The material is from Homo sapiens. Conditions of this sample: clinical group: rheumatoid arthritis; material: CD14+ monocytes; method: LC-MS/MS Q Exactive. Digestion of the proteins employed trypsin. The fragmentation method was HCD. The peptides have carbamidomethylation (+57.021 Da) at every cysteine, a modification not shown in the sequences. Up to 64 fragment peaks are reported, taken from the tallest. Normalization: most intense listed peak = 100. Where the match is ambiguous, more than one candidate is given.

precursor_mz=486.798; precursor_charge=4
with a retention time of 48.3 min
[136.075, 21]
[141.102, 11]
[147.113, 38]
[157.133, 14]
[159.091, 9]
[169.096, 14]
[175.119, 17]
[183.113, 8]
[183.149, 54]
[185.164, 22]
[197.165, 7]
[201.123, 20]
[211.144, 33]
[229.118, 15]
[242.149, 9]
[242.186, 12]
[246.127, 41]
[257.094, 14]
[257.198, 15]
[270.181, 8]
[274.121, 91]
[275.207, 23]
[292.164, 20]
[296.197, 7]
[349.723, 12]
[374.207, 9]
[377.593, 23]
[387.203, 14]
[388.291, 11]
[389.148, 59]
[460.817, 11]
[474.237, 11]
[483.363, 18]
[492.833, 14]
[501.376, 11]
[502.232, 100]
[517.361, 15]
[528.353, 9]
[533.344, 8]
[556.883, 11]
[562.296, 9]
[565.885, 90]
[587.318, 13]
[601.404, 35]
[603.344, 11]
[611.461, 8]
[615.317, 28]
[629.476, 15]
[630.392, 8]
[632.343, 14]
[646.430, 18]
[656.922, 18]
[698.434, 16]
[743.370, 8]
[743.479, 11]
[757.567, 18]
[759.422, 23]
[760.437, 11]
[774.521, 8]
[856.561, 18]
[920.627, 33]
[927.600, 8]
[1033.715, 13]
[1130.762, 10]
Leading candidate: ICLDLQAPLYKKIIKK
Posterior probability: 99%
Modified residues: only the fixed ones; Calculated mass: 1943.1642 Da; Bonds covered: 14 of 15; Protein: Platelet factor 4 (PF4, P02776); Protein's organism: Homo sapiens; Observed mass: 1943.163 Da; Residues the ladder does not order: I1-C2
Annotated peaks: 136.075 is imm. Y, 141.102 is internal AP-CO, 147.113 is y1, 169.096 is internal AP, 183.149 is internal PL-CO, 201.123 is internal LD-CO, 211.144 is internal PL, 229.118 is internal LD, 242.149 is internal LQ, 242.186 is internal KI, 246.127 is a2, 257.198 is y2-H2O, 274.121 is b2, 275.207 is y2, 292.164 is internal YK, 374.207 is internal PLY, 377.593 is y9^3+, 387.203 is b3, 388.291 is y3, 389.148 is internal CLD, 460.817 is y7^2+, 474.237 is a4, 483.363 is y4-H2O, 501.376 is y4, 502.232 is b4, 517.361 is y8^2+, 533.344 is internal LYKK, 565.885 is y9^2+, 587.318 is a5, 601.404 is y10^2+, 615.317 is b5, 629.476 is y5, 630.392 is internal PLYKK, 656.922 is y11-NH3^2+, 743.370 is b6, 743.479 is internal PLYKKI, 757.567 is y6, 920.627 is y7, 1033.715 is y8, 1130.762 is y9